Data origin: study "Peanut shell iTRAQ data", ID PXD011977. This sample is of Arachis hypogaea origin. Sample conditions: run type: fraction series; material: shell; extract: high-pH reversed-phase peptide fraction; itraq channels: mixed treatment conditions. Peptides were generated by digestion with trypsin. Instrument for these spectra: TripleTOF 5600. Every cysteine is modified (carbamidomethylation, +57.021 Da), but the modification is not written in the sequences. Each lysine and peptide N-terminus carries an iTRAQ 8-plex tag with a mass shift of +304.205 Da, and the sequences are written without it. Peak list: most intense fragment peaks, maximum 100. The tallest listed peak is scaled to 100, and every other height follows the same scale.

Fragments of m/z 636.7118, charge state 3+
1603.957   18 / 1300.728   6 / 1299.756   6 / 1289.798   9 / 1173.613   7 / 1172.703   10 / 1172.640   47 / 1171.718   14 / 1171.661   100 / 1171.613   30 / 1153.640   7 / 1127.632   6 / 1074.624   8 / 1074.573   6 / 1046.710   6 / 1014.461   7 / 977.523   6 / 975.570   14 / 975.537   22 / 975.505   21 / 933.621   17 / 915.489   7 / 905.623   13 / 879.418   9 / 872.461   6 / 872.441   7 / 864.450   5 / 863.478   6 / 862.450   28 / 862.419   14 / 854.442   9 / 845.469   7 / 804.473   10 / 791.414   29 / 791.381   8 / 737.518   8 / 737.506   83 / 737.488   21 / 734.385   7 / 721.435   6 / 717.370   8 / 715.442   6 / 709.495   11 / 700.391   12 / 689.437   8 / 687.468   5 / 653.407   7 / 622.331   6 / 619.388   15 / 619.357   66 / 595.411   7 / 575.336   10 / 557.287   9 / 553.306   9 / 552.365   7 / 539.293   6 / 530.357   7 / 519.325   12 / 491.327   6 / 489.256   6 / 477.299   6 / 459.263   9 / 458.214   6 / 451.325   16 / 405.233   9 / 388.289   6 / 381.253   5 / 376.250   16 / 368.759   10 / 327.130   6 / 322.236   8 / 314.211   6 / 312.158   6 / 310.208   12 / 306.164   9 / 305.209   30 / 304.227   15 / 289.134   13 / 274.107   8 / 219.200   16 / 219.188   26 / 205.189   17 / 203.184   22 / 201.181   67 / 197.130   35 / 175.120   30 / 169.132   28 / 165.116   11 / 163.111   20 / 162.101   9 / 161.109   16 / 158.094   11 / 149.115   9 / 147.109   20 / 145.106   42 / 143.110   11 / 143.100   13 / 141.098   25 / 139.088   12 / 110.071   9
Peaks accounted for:
- 175.120: y1
- 306.164: y2
- 405.233: y3
- 619.357: y5
- 734.385: y6
- 791.414: y7
- 862.450: y8
- 975.537: y9
- 1074.624: y10
- 1171.661: y11
- 737.518: b1
- 933.621: b3
- 1046.710: b4
- 1289.798: b7
- 158.094: y1-NH3
- 289.134: y2-NH3
- 717.370: y6-NH3
- 1153.640: y11-H2O
- 905.623: a3
- 274.107: int GDT
- 314.211: int TLV
- 381.253: int PVIA
- 553.306: int PVIAGD
Peptide: KPVIAGDTLVMR
Certainty: 99%
PTMs: only the fixed ones; Monoisotopic mass: 1907.1488 Da; Mass error: -18.4 ppm; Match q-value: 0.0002; Neutral mass: 1907.114 Da